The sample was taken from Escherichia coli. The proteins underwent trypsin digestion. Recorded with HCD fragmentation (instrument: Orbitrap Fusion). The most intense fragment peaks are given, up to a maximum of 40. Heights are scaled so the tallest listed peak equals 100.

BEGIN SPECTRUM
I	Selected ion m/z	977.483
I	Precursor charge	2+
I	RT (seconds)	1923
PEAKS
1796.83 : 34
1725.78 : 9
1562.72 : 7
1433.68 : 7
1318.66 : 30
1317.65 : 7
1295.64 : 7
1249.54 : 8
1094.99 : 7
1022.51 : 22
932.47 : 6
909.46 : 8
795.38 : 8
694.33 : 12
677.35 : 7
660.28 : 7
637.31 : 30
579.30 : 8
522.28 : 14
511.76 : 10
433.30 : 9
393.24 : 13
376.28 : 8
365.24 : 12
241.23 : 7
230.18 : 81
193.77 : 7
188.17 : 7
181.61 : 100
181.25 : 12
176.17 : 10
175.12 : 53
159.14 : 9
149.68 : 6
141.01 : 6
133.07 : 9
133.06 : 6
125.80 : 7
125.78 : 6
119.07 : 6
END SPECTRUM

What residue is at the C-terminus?
It is arginine (R).

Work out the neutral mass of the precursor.
1952.951 Da. Working: subtract the proton mass 1.00728 from the m/z, then multiply by 2.

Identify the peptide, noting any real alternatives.
[+229.1629]-YEDGTLNLAANC[+57.0215]LDR [firm, 99%]

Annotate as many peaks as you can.
175.12 is y1, 365.24 is a1, 393.24 is b1, 522.28 is b2, 637.31 is b3, 660.28 is y5-NH3, 694.33 is b4, 795.38 is b5, 932.47 is y8, 1022.51 is b7, 1317.65 is y12

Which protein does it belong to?
Acetyl-coenzyme A synthetase (acs, Q8X5T5), residues 70 to 84.

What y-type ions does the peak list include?
y1, y8 and y12.

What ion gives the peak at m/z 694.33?
The ion at m/z 694.33 is b4, corresponding to the first 4 residues (YEDG), charge 1+.